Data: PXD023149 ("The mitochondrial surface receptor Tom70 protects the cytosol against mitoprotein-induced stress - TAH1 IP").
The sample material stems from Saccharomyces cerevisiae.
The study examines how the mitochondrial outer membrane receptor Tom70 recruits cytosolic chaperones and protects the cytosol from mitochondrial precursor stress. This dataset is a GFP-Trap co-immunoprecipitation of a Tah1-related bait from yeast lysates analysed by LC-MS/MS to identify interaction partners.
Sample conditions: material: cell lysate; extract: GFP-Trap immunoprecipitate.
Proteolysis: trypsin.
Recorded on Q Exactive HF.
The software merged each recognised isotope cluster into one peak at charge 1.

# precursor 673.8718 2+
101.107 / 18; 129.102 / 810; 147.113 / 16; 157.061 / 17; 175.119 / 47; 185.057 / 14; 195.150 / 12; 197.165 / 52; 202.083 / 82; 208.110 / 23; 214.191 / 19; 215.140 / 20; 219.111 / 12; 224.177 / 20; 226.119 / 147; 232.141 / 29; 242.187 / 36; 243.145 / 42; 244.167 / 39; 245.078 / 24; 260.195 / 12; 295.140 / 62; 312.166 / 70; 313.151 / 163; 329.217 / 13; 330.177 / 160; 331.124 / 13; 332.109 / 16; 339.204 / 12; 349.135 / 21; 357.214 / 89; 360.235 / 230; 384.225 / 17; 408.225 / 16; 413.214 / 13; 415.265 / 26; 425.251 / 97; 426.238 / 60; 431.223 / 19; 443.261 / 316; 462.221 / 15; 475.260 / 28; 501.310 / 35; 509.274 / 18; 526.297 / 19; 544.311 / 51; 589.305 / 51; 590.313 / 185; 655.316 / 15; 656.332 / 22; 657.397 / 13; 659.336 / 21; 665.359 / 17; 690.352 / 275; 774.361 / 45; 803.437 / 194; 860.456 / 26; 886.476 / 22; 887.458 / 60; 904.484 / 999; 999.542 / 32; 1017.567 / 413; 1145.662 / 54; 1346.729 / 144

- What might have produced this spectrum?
  - SNKITITNDKGR | secure

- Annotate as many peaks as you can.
  904.484,y8
1017.567,y9
443.261,b4
690.352,y6
360.235,y3
803.437,y7
313.151,b3-NH3
330.177,b3
425.251,b4-H2O
202.083,b2
312.166,b3-H2O
426.238,b4-NH3
887.458,y8-NH3
1145.662,y10
544.311,b5
589.305,y5
175.119,y1
243.145,int NK
242.187,int KI
232.141,y2
475.260,y4
415.265,a4
886.476,y8-H2O
215.140,int IT
214.191,int KI-CO
526.297,b5-H2O
101.107,immonium K
665.359,precursor-NH3^2
185.057,b2-NH3
331.124,int TND
657.397,b6

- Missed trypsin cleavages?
  It contains 2, located after K3 and K10.